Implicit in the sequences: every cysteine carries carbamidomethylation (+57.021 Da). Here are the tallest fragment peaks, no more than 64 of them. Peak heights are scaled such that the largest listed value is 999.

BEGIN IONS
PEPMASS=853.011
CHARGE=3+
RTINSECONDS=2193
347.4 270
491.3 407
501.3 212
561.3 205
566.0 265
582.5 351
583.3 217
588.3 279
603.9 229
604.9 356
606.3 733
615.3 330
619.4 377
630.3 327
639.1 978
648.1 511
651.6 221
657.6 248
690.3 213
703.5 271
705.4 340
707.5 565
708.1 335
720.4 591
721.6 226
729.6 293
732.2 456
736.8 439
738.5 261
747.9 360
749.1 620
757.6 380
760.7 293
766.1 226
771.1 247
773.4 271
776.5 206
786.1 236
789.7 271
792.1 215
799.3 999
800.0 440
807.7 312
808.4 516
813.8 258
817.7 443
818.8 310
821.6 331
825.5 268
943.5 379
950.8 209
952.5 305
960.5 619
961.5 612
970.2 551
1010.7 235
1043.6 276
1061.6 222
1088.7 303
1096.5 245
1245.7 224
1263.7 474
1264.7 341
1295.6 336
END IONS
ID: QGSGDSSPMLTSDPTSDSSDNGSN[Deamidated]GR, leaning; else QGSGDSSPMLTSDPTSDSSDN[Deamidated]GSNGR, doubtful
From protein: Protein timeless (tim, P49021)
Residues: 268-293
Labelled peaks for the leading candidate: 347.4 [y3]; 491.3 [y5]; 588.3 [y6-NH3]; 619.4 [b7]; 648.1 [y13^2]; 705.4 [y14^2]; 720.4 [y7]; 721.6 [y7 isotope]; 749.1 [y15^2]; 766.1 [b16-H2O^2]; 799.3 [y16^2]; 960.5 [b10]; 970.2 [y19^2]; 1043.6 [b11-H2O]; 1061.6 [b11]; 1096.5 [y11]; 1245.7 [b13-H2O]; 1263.7 [b13]; 1264.7 [b13 isotope]

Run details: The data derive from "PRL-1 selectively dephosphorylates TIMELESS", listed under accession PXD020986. The sample comes from Drosophila melanogaster. Protein cleavage by trypsin. Fragmentation was carried out by CID, with LTQ Orbitrap Elite as the instrument. Low-resolution MS/MS; allow 0.5 m/z on fragment masses.